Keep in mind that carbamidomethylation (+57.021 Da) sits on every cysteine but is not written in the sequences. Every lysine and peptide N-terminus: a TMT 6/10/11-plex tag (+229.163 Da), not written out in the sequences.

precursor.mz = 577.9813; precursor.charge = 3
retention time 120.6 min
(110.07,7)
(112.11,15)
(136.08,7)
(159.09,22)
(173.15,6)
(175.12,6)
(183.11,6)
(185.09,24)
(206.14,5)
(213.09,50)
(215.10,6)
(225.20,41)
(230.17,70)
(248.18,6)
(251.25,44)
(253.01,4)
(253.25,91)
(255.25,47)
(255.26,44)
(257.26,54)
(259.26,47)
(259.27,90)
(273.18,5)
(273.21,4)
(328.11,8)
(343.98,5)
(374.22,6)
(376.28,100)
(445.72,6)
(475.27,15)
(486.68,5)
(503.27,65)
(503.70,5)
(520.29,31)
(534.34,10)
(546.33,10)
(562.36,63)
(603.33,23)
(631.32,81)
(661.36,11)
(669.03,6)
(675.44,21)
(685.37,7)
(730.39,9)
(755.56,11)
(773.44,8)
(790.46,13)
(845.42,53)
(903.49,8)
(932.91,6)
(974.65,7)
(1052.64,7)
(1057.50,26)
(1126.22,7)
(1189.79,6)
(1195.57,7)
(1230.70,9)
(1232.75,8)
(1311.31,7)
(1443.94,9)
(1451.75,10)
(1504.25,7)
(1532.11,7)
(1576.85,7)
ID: SGEQVDPDLWK
Probability: 0.99
Elemental formula: C72[13C]8H124N16[15N]2O24 | Monoisotopic mass: 1730.9245 Da | Precursor error: -1.4 ppm | Intensity explained: 41% | Bond coverage: 9 of 10 | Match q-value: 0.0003 | Order not fixed by the main ion series: S1-G2
Assignments:
159.09,imm. W
230.17,cleaved tag
328.11,int DPD
374.22,b2
376.28,y1
475.27,a3
503.27,b3
562.36,y2
603.33,a4
631.32,b4
675.44,y3
730.39,b5
773.44,y4-NH3
790.46,y4
845.42,b6
1057.50,b8

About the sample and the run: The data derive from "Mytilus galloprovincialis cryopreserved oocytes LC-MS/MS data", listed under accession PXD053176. Taxonomy: Mytilus galloprovincialis. Sample conditions: material: oocytes; multiplexed conditions: seawater control, DMSO 1.5 M, ethylene glycol 1.5 M, each cryoprotectant with flash freezing or monitored slow freezing; fraction: 3. Digestion was done with trypsin. Measurements were performed with LTQ Orbitrap Elite as the instrument.